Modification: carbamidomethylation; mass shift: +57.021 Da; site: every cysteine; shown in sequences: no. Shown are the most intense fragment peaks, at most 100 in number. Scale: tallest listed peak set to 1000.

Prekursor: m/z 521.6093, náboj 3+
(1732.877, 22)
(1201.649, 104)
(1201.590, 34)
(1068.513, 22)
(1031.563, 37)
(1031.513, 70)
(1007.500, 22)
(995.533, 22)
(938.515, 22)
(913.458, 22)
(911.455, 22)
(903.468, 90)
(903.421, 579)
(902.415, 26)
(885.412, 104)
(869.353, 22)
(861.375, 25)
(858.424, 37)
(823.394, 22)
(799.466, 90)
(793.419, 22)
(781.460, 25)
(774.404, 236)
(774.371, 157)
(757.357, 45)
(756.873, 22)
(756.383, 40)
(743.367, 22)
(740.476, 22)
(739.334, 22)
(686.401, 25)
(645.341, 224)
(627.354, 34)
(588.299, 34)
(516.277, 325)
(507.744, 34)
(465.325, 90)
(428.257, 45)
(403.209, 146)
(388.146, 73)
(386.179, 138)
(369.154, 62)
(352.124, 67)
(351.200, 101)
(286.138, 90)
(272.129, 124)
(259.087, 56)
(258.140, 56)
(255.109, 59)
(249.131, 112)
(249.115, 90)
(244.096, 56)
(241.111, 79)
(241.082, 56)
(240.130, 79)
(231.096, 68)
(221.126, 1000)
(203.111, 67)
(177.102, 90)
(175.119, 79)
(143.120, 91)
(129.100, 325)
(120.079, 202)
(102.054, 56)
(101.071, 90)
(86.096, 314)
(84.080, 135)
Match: TFIGIKEEEINNR
Reliability: 99%
Alternatives: nothing close
Mods: none
Elemental formula: C68H111N19O23
Matched intensity: 48%
Protein: Dihydroneopterin triphosphate 2'-epimerase (folX, P0AC21)
Protein's organism: Escherichia coli
Measured neutral mass: 1561.806 Da
Order not shown by the fragments: T1-I5, E9-I10
Peaks accounted for: y1 = 175.119 | y3 = 403.209 | y5 = 645.341 | y6 = 774.371 | y7 = 903.421 | y8 = 1031.513 | y3-NH3 = 386.179 | y6-NH3 = 757.357 | y7-H2O = 885.412 | y8-NH3++ = 507.744 | a2 = 221.126 | imm K-NH3 = 84.080 | imm L/I = 86.096 | imm E = 102.054 | imm F = 120.079

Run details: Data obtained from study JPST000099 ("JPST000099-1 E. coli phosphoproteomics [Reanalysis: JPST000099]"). The sample was sourced from Escherichia coli. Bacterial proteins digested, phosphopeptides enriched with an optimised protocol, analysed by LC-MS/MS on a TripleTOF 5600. The enzyme used for digestion was trypsin. The instrument was TripleTOF 5600.